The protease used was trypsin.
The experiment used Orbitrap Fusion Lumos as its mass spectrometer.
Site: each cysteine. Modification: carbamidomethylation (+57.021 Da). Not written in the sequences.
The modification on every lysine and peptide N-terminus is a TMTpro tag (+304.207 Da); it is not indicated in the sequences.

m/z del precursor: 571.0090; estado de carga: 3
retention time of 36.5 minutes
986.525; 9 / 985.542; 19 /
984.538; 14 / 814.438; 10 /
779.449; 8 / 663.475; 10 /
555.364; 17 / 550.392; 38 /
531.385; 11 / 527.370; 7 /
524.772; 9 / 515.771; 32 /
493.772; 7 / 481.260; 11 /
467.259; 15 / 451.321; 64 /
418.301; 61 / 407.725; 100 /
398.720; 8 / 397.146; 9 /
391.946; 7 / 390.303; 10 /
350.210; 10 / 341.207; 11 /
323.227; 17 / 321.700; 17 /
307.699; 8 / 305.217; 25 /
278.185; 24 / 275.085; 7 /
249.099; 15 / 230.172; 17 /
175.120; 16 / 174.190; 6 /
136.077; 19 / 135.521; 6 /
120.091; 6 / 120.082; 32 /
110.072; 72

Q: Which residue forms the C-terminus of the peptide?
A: It is lysine (K).

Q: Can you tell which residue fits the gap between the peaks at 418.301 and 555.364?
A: The interval measures 137.063 and matches histidine (H), residue mass 137.059.

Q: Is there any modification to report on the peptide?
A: None to report.

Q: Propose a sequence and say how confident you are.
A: IHSGDFSLVK
Conf.: 0.99

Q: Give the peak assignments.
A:
imm(H)	110.072
imm(F)	120.082
b2++	278.185
tag ion	305.217
b3++	321.700
b4-H2O++	341.207
b4++	350.210
a1	390.303
internal HSGD	397.146
b5-H2O++	398.720
b5++	407.725
b1	418.301
y1	451.321
b6++	481.260
b7-H2O++	515.771
b7++	524.772
a2	527.370
y2	550.392
b2	555.364
y3	663.475
b5	814.438

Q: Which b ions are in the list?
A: b1, b2, b3, b4, b5, b6 and b7.

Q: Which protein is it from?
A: Nesprin-1 (Syne1, Q6ZWR6), residues 2157 to 2166.

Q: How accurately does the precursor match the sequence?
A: +5.3 ppm, based on a calculated m/z of 571.0060.